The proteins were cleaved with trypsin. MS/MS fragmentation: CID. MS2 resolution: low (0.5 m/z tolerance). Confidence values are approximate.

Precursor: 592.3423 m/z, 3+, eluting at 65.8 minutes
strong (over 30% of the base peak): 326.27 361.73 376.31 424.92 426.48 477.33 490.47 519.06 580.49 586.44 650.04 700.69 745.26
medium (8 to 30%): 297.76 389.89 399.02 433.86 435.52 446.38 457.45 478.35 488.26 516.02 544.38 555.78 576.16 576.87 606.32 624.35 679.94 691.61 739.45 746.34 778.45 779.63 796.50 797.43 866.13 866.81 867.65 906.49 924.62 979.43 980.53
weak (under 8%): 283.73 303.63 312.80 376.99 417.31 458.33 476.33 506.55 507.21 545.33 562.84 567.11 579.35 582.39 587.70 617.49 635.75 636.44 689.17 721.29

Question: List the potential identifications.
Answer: (+229.16)-NNPPTLIGDFTK(+229.16)
Confidence: 0.99

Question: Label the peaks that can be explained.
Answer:
mz,ion
312.80,y3++
376.31,y1
424.92,b6-H2O++
433.86,b6++
458.33,b2
477.33,y2
478.35,y2 isotope
490.47,b7++
519.06,b8++
586.44,precursor-H2O+++
624.35,y3 or a4
650.04,b10++
691.61,b11-H2O++
700.69,b11++
739.45,y4
778.45,y5-H2O
779.63,y5-H2O isotope
796.50,y5
797.43,y5 isotope

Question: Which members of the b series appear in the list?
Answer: b2, b6, b7, b8, b10 and b11.

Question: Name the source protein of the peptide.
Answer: Serine/threonine-protein kinase 26 (Stk26, Q99JT2, Mus musculus), residues 234 to 245.

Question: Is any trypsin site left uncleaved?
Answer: No.

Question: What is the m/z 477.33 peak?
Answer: The peak at m/z 477.33 is the ion y2, which here means the last 2 residues (TK), charge 1+.